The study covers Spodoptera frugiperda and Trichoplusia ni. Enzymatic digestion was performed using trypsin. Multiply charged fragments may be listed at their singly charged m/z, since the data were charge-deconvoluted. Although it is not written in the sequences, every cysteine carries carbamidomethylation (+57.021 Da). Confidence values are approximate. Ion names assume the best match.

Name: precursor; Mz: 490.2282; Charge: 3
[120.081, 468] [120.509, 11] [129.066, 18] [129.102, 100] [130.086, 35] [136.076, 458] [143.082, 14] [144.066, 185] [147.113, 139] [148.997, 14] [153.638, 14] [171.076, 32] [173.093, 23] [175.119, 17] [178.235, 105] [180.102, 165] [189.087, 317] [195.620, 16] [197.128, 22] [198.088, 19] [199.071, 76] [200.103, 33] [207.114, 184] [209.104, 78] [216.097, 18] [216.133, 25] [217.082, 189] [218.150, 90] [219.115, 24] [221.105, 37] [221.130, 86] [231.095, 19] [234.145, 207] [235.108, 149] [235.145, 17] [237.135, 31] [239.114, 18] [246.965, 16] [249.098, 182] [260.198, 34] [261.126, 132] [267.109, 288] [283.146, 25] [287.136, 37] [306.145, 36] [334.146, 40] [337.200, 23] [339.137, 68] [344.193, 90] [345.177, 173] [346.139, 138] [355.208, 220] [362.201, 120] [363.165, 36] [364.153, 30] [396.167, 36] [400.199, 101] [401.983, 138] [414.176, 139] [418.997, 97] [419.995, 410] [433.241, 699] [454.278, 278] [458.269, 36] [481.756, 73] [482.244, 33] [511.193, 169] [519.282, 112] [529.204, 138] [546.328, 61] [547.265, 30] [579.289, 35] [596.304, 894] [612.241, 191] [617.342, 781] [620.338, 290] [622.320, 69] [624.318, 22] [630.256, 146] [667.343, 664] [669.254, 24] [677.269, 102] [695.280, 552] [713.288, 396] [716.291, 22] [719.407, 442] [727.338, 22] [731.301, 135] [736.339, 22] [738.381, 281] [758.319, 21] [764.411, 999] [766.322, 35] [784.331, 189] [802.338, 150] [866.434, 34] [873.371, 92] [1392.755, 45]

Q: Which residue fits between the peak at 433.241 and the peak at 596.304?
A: The interval measures 163.063 and matches tyrosine (Y), residue mass 163.063.

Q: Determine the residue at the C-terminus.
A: Lysine (K)

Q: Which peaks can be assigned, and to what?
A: 120.081 (immonium F), 129.102 (y1-H2O), 130.086 (y1-NH3), 136.076 (immonium Y), 143.082 (internal AA), 147.113 (y1), 173.093 (y3-NH3²⁺), 189.087 (internal DT-CO), 198.088 (internal QS-H2O), 199.071 (internal DT-H2O), 200.103 (internal AQ), 207.114 (internal AY-CO), 216.097 (internal QS), 216.133 (y2-H2O), 217.082 (internal DT), 234.145 (y2), 235.108 (internal AY), 239.114 (a2), 249.098 (b2-H2O), 267.109 (b2), 287.136 (internal AQS), 306.145 (internal AAY), 344.193 (y3-H2O), 345.177 (y3-NH3), 346.139 (internal FDT-H2O), 362.201 (y3), 363.165 (internal YAQ), 364.153 (internal FDT), 396.167 (b3-H2O), 414.176 (b3), 433.241 (y4), 511.193 (b4-H2O), 529.204 (b4), 596.304 (y5), 612.241 (b5-H2O), 630.256 (b5), 667.343 (y6), 713.288 (b6-H2O), 731.301 (b6), 738.381 (y7), 784.331 (b7-H2O), 802.338 (b7), 873.371 (b8)

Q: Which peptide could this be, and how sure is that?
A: EHFDTTAAYAQSK
Chance of being right: 0.99

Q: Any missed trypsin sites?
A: Missed sites: 0.

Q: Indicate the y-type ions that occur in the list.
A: y1, y2, y3, y4, y5, y6 and y7.

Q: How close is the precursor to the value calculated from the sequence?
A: -0.2 ppm, based on a calculated m/z of 490.2283.

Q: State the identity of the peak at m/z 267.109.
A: The peak at m/z 267.109 is the ion b2, which here means the first 2 residues (EH), charge 1+.